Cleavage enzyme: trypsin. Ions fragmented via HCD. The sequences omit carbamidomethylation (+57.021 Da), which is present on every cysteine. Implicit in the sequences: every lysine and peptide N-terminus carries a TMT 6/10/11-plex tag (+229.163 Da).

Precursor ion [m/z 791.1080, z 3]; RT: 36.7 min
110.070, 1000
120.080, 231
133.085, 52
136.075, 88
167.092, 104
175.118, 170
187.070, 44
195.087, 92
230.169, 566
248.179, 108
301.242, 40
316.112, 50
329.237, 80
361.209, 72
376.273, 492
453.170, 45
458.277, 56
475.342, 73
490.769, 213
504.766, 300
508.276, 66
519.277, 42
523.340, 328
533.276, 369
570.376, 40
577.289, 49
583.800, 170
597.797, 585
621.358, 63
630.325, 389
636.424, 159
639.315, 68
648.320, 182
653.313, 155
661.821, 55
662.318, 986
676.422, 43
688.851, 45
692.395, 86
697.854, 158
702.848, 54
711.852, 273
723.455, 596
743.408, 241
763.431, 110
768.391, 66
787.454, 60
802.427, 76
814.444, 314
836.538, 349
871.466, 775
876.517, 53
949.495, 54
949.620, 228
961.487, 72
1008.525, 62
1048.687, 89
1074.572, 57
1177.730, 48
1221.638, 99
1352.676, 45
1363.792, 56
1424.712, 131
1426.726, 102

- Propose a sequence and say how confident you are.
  {"VEGDLAGHGQ(deam)EVLISLFK": "99%"}

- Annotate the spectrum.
  376.273  y1
523.340  y2
636.424  y3
723.455  y4
836.538  y5
949.620  y6
1048.687  y7
1177.730  y8
1363.792  y10
329.237  b1
458.277  b2
630.325  b4
743.408  b5
814.444  b6
871.466  b7
1008.525  b8
504.766  b8++
533.276  b9++
597.797  b10++
662.318  b11++
711.852  b12++
768.391  b13++
653.313  b11-H2O++
702.848  b12-H2O++
301.242  a1
167.092  internal GH-CO
187.070  internal EG
195.087  internal GH
316.112  internal GQ(deam)E
453.170  internal HGQ(deam)E
110.070  H immonium
120.080  F immonium
230.169  whole tag